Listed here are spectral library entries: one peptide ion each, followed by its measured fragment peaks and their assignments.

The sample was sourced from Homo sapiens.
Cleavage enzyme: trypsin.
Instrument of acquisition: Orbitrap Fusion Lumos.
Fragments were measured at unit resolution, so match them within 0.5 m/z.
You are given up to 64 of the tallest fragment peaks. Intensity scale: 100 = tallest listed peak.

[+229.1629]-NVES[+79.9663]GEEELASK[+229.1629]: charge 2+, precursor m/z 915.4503
316.38 7 a1
344.28 22 b1
376.25 17 y1
414.28 3
415.24 7 a2
443.39 17 b2
445.52 3
463.26 28 y2
534.49 14 y3
544.57 4
567.19 3
572.27 24 b3
580.39 3
634.49 3
641.39 26 b4-H3PO4
647.38 15 y4
659.71 3
695.93 5
698.40 4 b5-H3PO4
727.64 6
758.72 8
766.93 9
776.65 19 y5
799.35 10
808.63 13
827.43 24 b6-H3PO4
857.64 100
875.65 36
876.94 28
887.47 30
896.24 34
897.62 82
905.46 27 y6
906.69 33 prec-H2O^2
956.51 11 b7-H3PO4
977.65 3
979.23 4
1034.54 7 y7
1085.62 14 b8-H3PO4
1091.67 24 y8
1152.24 4
1160.50 27 y9-H3PO4
1161.67 3 y9-H3PO4+i
1170.30 3
1176.41 3
1177.41 5
1183.12 4
1198.81 12
1269.36 5
1270.01 8
1271.66 4
1289.53 15 y10-H3PO4
1296.53 4 b9
1338.69 4
1356.87 8 b11-H3PO4
1367.77 6 b10
1388.72 16 y11-H3PO4
1502.76 5
1557.55 4
1573.91 9
1574.92 5
1575.77 14
1576.82 9
1577.92 8
Probability correct: 99%